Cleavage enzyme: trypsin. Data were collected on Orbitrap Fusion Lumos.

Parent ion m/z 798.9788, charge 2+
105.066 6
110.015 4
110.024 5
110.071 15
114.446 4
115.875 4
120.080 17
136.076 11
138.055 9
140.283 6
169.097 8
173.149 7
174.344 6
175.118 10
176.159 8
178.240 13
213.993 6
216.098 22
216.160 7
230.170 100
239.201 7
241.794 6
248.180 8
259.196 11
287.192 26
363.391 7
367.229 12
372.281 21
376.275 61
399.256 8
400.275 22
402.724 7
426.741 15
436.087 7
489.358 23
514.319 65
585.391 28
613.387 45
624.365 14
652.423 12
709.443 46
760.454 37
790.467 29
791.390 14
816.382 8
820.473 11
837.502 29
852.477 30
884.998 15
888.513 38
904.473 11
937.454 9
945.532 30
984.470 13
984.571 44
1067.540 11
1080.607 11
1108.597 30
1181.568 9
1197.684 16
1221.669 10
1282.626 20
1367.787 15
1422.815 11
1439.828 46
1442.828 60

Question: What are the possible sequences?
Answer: (+229.16)-GINVFQGYLK(+229.16) (confidence 99%)

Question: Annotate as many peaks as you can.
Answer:
  230.17 tag ion
  514.32 b3
  376.28 y1
  709.44 y4
  613.39 b4
  984.57 y6
  888.51 b6
  760.45 b5
  1108.60 b8
  945.53 b7
  837.50 y5
  790.47 p-NH3 2+
  585.39 a4
  287.19 b1
  489.36 y2
  400.28 b2
  372.28 a2
  120.08 F immonium
  1197.68 y8
  652.42 y3
  1080.61 a8
  259.20 a1
  820.47 y5-NH3
  136.08 Y immonium

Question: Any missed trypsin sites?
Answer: No.

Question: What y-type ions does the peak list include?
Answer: y1, y2, y3, y4, y5, y6 and y8.